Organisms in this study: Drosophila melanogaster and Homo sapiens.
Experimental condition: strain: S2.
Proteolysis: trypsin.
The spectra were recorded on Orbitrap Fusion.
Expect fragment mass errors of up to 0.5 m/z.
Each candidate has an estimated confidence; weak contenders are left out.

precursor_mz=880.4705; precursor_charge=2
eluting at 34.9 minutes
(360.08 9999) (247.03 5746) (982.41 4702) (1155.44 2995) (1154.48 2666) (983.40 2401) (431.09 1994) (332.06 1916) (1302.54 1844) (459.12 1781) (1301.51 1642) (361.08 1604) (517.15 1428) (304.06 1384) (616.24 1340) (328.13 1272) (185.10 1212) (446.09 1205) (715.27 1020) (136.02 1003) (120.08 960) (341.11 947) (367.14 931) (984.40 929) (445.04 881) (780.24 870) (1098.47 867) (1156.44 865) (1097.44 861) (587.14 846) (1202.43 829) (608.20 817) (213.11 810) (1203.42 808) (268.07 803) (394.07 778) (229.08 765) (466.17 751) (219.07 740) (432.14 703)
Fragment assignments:
120.08 imm. F
219.07 a2
229.08 b2-H2O
247.03 b2
332.06 a3
360.08 b3
361.08 b3+i
431.09 a4
446.09 y4
459.12 b4
517.15 y5
616.24 y6
715.27 y7
982.41 y10
983.40 y10+i
1097.44 y11
1154.48 y12
1301.51 y13
What it could be:
1) MDLVFGDPAVVVAAVEK (0.99)
Molecular formula: C80H130N18O24S | Calculated mass: 1758.9226 Da | Mass error: +2.2 ppm | Bonds covered: 10 of 16 | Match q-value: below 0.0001 | Measured neutral mass: 1758.926 Da | Stretches of unproven order: M1-D2, P8-V10, A14-K17